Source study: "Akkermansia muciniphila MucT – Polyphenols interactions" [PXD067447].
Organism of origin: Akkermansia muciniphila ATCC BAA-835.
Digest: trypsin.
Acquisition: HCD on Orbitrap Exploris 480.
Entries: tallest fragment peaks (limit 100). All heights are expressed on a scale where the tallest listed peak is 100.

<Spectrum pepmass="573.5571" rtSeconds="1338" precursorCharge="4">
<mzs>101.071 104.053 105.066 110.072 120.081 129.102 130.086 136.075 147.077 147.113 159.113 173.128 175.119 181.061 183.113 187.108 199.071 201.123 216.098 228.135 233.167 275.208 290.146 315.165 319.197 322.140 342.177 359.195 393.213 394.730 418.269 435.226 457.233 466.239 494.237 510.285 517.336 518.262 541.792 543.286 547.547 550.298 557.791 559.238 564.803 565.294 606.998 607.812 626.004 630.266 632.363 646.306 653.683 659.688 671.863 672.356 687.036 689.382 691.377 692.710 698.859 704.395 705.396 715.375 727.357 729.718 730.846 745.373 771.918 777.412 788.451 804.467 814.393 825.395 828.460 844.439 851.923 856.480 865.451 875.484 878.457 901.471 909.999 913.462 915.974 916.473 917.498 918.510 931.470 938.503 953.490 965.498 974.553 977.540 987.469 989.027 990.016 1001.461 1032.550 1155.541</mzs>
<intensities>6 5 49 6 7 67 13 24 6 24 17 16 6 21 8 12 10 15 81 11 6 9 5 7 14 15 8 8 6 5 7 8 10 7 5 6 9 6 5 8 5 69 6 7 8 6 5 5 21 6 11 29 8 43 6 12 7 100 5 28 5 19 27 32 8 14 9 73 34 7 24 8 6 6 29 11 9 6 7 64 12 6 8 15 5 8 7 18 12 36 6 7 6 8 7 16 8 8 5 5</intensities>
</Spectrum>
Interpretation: SQVTGYLLSKDYRDGAYVKK
Conf.: very high
Other candidates: nothing close
Formula: C103H163N27O32
Monoisotopic mass: 2290.1957 Da
Share of listed intensity explained: 40%
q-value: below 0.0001
Protein's organism: Akkermansia muciniphila
Neutral mass: 2290.199 Da
Order not fixed by the main ion series: S1-Q2, Y12-V18
Interpreted peaks:
147.113	y1
275.208	y2
550.298	y9^2
607.812	y10^2
671.863	y11^2
715.375	y12^2
771.918	y13^2
828.460	y14^2
909.999	y15^2
606.998	y15^3
938.503	y16^2
626.004	y16^3
989.027	y17^2
659.688	y17^3
692.710	y18^3
216.098	b2
315.165	b3
129.102	y1-H2O
130.086	y1-NH3
918.510	y8-H2O
901.471	y15-NH3^2
199.071	b2-NH3
322.140	int TGY
435.226	int TGYL
101.071	imm(Q)
136.075	imm(Y)
Probably co-isolated: TAKTEDVVSVGDVVTAK [z=3] - y3 319.197, y4 418.269, y5 517.336, y6 632.363, b6 646.306, y7 689.382, b7 745.373, y8 788.451, b8 844.439, y9 875.484, b9 931.470, y10 974.553